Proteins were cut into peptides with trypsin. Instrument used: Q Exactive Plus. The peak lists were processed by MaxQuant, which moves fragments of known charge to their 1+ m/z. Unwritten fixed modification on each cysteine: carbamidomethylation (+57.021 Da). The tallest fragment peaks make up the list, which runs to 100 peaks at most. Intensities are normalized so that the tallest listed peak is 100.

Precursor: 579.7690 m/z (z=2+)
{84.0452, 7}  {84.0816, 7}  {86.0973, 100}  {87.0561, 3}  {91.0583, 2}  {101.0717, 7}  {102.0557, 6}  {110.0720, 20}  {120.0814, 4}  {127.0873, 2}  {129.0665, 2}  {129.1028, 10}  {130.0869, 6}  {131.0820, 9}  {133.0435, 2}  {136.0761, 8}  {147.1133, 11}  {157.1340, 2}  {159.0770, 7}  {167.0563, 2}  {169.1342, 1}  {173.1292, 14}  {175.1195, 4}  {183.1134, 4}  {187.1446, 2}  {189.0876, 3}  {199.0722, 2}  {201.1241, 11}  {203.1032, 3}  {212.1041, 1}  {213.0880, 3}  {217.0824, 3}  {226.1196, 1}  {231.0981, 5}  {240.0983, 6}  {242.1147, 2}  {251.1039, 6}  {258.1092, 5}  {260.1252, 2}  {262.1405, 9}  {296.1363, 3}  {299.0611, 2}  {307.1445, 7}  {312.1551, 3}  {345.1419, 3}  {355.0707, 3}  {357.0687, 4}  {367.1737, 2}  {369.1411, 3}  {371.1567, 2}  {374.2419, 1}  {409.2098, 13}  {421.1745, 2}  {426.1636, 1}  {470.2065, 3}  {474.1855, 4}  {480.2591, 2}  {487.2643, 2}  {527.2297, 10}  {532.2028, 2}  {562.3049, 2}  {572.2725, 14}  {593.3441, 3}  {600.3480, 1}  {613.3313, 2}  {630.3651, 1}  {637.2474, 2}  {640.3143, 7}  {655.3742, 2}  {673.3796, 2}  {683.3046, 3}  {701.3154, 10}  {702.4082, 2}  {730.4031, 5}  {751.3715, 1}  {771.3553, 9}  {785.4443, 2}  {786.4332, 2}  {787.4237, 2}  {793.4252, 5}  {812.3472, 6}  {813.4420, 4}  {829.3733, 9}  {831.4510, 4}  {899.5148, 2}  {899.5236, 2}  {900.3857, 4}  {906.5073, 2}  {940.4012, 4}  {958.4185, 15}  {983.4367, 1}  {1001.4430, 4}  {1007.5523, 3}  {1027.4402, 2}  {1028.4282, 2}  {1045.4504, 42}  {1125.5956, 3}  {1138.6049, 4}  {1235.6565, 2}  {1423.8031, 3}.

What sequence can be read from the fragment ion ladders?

Neutral precursor mass: 1157.523 Da, from m/z 579.7690 at charge 2+.

With water plus a proton (19.018) as the starting point, the y ladder from the C-terminus reads:
y1 147.1133: +128.0955 = K
y2 262.1405: +115.0272 = D
y3 409.2098: +147.0693 = F
y4 572.2725: +163.0627 = Y
y5 701.3154: +129.0429 = E
y6 829.3733: +128.0579 = Q
y7 958.4185: +129.0452 = E
y8 1045.4504: +87.0319 = S
Remaining mass between the last y ion and MH+: 113.08 = L/I

For the matched peptide, ISEQEYFDK, the calculated mass is 1157.524 Da. The steps do not tell L from I, so the letters chosen there are not shown by the ladders.

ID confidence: 99%
Interpreted peaks: [(147.1133, "y1 +K"), (262.1405, "y2 +D"), (409.2098, "y3 +F"), (572.2725, "y4 +Y"), (701.3154, "y5 +E"), (829.3733, "y6 +Q"), (958.4185, "y7 +E"), (1045.4504, "y8 +S"), (201.1241, "b2 +IS"), (129.1028, "y1-H2O"), (130.0869, "y1-NH3"), (683.3046, "y5-H2O"), (812.3472, "y6-NH3"), (940.4012, "y7-H2O"), (1027.4402, "y8-H2O"), (1028.4282, "y8-NH3"), (183.1134, "b2-H2O"), (312.1551, "b3-H2O"), (173.1292, "a2"), (189.0876, "internal SE-CO"), (199.0722, "internal SE-H2O"), (217.0824, "internal SE"), (240.0983, "internal EQ-H2O"), (258.1092, "internal EQ"), (345.1419, "internal SEQ"), (421.1745, "internal QEY"), (474.1855, "internal SEQE"), (84.0452, "immonium E-H2O"), (84.0816, "immonium K-NH3"), (86.0973, "immonium L/I"), (101.0717, "immonium Q"), (102.0557, "immonium E"), (120.0814, "immonium F"), (136.0761, "immonium Y")]